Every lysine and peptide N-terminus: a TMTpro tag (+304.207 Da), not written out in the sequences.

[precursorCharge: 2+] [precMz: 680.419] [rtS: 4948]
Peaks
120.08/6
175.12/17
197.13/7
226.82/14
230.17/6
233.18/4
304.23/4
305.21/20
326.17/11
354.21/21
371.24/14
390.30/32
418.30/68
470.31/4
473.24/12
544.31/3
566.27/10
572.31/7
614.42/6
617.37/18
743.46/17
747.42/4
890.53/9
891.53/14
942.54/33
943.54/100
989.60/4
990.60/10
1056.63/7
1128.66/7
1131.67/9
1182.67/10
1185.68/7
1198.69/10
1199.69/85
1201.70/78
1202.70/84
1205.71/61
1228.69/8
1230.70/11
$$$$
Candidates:
* LPVEFVPVR: 99%
Modifications: only the fixed ones | Formula: C59[13C]7H107N13[15N]2O15 | Monoisotopic mass: 1358.8247 Da | Share of listed intensity explained: 35% | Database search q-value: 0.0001 | Neutral mass: 1358.823 Da | Order not shown by the fragments: P2-V3, P7-V8
Peak identities:
418.30,b1
942.54,y8
390.30,a1
354.21,y3-NH3
305.21,cleaved tag
617.37,y5
743.46,b4
175.12,y1
371.24,y3
473.24,internal PVEF
326.17,internal PVE
890.53,b5
572.31,internal PVEFV
614.42,b3
120.08,Imm-F
989.60,b6
470.31,y4

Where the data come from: The digestion used trypsin. Instrument = Orbitrap Fusion Lumos.